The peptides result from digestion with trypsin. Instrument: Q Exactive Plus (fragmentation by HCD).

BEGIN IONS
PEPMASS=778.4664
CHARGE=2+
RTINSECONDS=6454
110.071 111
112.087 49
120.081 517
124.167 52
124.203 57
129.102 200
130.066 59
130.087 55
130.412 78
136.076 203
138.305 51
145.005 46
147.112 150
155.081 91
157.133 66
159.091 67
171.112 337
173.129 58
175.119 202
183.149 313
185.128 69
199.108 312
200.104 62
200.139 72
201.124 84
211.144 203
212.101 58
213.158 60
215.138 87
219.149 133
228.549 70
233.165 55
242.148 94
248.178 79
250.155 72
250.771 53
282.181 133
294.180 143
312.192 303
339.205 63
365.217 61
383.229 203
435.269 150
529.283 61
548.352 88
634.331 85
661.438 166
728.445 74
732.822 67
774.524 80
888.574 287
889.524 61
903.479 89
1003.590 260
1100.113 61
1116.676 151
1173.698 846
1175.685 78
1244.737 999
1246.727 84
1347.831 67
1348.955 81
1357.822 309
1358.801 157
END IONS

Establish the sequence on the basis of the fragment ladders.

Charge 2+ and m/z 778.4664 put the neutral mass of the precursor at 1554.918 Da.

y-ion ladder, read starting at the C-terminus, from H2O plus a proton (19.018):
y1 175.119: +156.101 = R
y3 435.269: +260.150 = possibly F + L/I (order not shown)
y4 548.352: +113.083 = L/I
y5 661.438: +113.086 = L/I
y6 774.524: +113.086 = L/I
y7 888.574: +114.050 = N
y8 1003.590: +115.016 = D
y9 1116.676: +113.086 = L/I
y10 1173.698: +57.022 = G
y11 1244.737: +71.039 = A
y12 1357.822: +113.085 = L/I
From the final y ion to the full peptide (MH+): 198.10 = possibly P + T (order not shown)

The b-ion series, read from the N-terminus, with a start of 1.007 (one proton):
b2 199.108: +198.101 = possibly P + T (order not shown)
b3 312.192: +113.084 = L/I
b4 383.229: +71.037 = A

Result: <gap 198.101>LAGLDNLLL<gap 260.150>R, incomplete where a mass is shown. Read L as L or I.

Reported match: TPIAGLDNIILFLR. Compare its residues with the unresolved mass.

- TP: calculated 198.100, observed 198.101
- FL: calculated 260.152, observed 260.150
Peptide mass: 1554.913 Da (calculated).

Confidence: almost certain, 99%
Fragment matches: [(112.087, "imm. R-NH3"), (120.081, "imm. F"), (157.133, "int IA-CO"), (171.112, "a2"), (175.119, "y1"), (183.149, "int PI-CO"), (185.128, "int IA"), (199.108, "b2"), (211.144, "int PI"), (242.148, "int IAG"), (282.181, "int PIA"), (294.180, "b3-H2O"), (312.192, "b3"), (339.205, "int PIAG"), (365.217, "b4-H2O"), (383.229, "b4"), (435.269, "y3"), (548.352, "y4"), (661.438, "y5"), (774.524, "y6"), (888.574, "y7"), (1003.590, "y8"), (1116.676, "y9"), (1173.698, "y10"), (1244.737, "y11"), (1357.822, "y12")]